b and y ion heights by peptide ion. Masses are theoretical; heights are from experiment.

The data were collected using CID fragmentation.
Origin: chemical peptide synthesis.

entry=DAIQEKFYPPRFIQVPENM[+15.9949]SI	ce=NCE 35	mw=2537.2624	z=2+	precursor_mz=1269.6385
M/Z, abundance, assignment
428.214, 2, b4
480.212, 1, y4
557.257, 7, b5
595.298, 1, b10++
609.255, 1, y5
673.349, 1, b11++
675.348, 1, y11++
685.352, 6, b6
706.308, 46, y6
772.401, 1, y13++
803.425, 1, b13++
805.376, 5, y7
832.420, 18, b7
853.932, 1, y14++
867.454, 2, b14++
916.988, 4, b15++
933.435, 3, y8
965.515, 4, b16++
991.514, 9, y16++
995.483, 42, b8
1030.036, 11, b17++
1056.035, 4, y17++
1087.057, 8, b18++
1092.536, 3, b9
1120.064, 10, y18++
1160.575, 6, b19++
1176.606, 3, y19++
1189.589, 4, b10
1204.091, 7, b20++
1212.125, 31, y20++
1345.690, 5, b11
1349.688, 4, y11
1446.741, 5, y12
1492.758, 5, b12
1543.794, 86, y13
1605.842, 14, b13
1706.857, 15, y14
1733.901, 13, b14
1832.969, 100, b15
1853.925, 11, y15
1930.022, 1, b16
1982.020, 3, y16

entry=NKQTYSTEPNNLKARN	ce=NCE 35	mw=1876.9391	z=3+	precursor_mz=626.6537
M/Z, abundance, assignment
186.106, 1, b3++
243.145, 12, b2
289.162, 3, y2
301.193, 1, y5++
318.161, 1, b5++
358.214, 3, y6++
360.199, 11, y3
361.677, 1, b6++
371.204, 13, b3
412.201, 1, b7++
415.236, 1, y7++
463.762, 100, y8++
472.251, 7, b4
476.722, 1, b8++
488.294, 19, y4
525.249, 1, b9++
528.283, 9, y9++
578.807, 15, y10++
582.270, 10, b10++
601.378, 11, y5
635.315, 5, b5
639.291, 1, b11++
695.833, 8, b12++
703.855, 34, y12++
715.421, 7, y6
722.347, 3, b6
754.379, 88, y13++
759.881, 1, b13++
795.400, 2, b14++
818.408, 87, y14++
823.394, 4, b7
829.464, 3, y7
873.450, 1, b15++
882.455, 2, y15++
926.517, 33, y8
952.437, 18, b8
1049.490, 1, b9
1055.559, 3, y9
1156.607, 2, y10
1163.533, 1, b10
1243.639, 2, y11
1277.576, 1, b11
1390.660, 1, b12
1406.702, 1, y12
1507.750, 1, y13

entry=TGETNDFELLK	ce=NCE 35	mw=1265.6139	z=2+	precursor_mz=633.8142
M/Z, abundance, assignment
260.197, 14, y2
288.119, 17, b3
325.200, 1, y5++
373.281, 19, y3
382.713, 1, y6++
389.167, 10, b4
439.735, 2, y7++
490.258, 3, y8++
502.324, 22, y4
503.210, 9, b5
554.780, 16, y9++
583.290, 10, y10++
618.237, 11, b6
649.392, 35, y5
764.419, 33, y6
765.305, 11, b7
878.462, 60, y7
894.348, 7, b8
979.509, 100, y8
1007.432, 11, b9
1108.552, 17, y9
1120.516, 20, b10
1165.573, 6, y10

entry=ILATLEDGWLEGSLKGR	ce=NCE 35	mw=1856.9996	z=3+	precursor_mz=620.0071
M/Z, abundance, assignment
175.119, 1, y1
227.175, 8, b2
232.140, 1, y2
298.213, 3, b3
309.190, 1, y6++
360.235, 1, y3
373.711, 1, y7++
399.260, 1, b4
430.253, 1, y8++
473.319, 1, y4
512.344, 2, b5
523.293, 1, y9++
551.804, 2, y10++
560.352, 1, y5
609.317, 3, y11++
641.387, 1, b6
673.839, 8, y12++
730.381, 13, y13++
746.416, 1, y7
756.414, 1, b7
780.904, 18, y14++
813.435, 1, b8
816.423, 100, y15++
859.500, 1, y8
872.965, 8, y16++
1045.579, 1, y9
1102.600, 1, y10
1112.599, 1, b10
1241.641, 1, b11
1298.663, 1, b12

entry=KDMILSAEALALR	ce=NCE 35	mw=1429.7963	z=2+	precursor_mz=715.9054
M/Z, abundance, assignment
244.129, 11, b2
288.203, 10, y2
359.240, 11, y3
372.224, 2, y7++
375.170, 6, b3
380.207, 2, b7++
415.740, 5, y8++
444.728, 3, b8++
472.282, 11, y9++
472.324, 11, y4
480.247, 14, b9++
488.254, 26, b4
536.789, 4, b10++
543.361, 30, y5
572.308, 7, b11++
594.344, 24, y11++
601.338, 41, b5
651.858, 25, y12++
672.404, 68, y6
688.370, 39, b6
743.441, 25, y7
759.407, 14, b7
830.473, 100, y8
888.450, 15, b8
943.557, 84, y9
959.487, 10, b9
1056.641, 26, y10
1072.571, 7, b10
1143.608, 6, b11
1187.682, 21, y11
1256.692, 7, b12
1302.709, 31, y12

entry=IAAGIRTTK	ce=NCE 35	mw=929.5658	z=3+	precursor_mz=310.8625
M/Z, abundance, assignment
147.113, 1, y1
175.108, 1, y3++
185.128, 14, b2
256.166, 1, b3
291.690, 1, b6++
338.211, 3, y6++
342.214, 1, b7++
349.208, 1, y3
373.730, 100, y7++
392.737, 1, b8++
409.248, 98, y8++
426.271, 1, b5
505.309, 1, y4
582.372, 1, b6
618.393, 1, y5
675.415, 1, y6
746.452, 1, y7